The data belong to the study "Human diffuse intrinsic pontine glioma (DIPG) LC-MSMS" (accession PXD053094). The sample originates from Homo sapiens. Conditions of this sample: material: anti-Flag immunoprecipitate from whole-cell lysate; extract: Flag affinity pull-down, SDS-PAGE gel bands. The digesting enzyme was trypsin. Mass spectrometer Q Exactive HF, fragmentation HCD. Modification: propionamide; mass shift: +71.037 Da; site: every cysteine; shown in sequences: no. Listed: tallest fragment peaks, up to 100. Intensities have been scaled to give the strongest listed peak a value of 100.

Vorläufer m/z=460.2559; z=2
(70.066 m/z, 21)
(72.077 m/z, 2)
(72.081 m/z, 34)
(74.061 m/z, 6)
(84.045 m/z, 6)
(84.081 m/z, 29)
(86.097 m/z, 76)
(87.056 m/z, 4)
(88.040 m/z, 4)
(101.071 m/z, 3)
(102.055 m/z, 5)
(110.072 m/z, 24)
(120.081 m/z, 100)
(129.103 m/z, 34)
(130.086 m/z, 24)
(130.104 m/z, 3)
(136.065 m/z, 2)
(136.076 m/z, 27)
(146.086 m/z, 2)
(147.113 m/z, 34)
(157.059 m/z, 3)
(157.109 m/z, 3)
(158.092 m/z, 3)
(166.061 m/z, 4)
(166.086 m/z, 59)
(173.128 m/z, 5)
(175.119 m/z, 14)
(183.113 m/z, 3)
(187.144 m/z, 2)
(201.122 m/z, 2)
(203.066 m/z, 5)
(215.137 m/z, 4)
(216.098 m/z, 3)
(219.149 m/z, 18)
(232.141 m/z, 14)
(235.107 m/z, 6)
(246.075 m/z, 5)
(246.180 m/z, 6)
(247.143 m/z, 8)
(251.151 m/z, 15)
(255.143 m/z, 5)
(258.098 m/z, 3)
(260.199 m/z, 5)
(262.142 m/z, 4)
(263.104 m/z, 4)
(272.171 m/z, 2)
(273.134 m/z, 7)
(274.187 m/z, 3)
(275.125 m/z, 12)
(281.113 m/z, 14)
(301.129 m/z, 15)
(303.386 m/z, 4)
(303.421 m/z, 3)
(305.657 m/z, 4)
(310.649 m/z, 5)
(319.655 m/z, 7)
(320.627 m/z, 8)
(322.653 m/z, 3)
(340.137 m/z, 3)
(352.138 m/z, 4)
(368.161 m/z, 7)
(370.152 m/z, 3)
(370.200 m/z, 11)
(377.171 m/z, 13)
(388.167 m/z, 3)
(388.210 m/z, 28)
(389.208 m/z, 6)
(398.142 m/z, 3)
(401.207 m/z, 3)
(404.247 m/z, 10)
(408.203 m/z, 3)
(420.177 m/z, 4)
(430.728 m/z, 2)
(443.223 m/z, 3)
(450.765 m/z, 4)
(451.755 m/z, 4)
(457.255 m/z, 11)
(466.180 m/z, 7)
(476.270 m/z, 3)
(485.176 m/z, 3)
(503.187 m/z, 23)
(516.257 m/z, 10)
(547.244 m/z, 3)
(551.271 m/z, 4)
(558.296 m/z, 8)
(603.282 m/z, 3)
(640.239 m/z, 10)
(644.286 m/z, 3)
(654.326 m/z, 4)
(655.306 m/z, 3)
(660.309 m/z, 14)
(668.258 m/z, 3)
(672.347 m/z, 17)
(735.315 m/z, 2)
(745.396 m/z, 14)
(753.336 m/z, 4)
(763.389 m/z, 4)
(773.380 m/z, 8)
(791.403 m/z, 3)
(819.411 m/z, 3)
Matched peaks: imm P at 70.066; imm K-NH3 at 84.081; imm L/I at 86.097; imm D at 88.040; imm F at 120.081; y1-H2O at 129.103; y1-NH3 at 130.086; y1-H2O+i at 130.104; y1 at 147.113; y2 at 260.199; y4 at 404.247; b4 at 516.257; b5 at 603.282; b6 at 660.309; y7-H2O at 745.396; y7 at 763.389; b7 at 773.380
Top hit: RPFDSGLK
Posterior probability: 0.95
Mods: none | Molecular formula: C41H66N12O12 | Calculated mass: 918.4923 Da | Share of listed intensity explained: 39% | Bonds covered: 5 of 7 | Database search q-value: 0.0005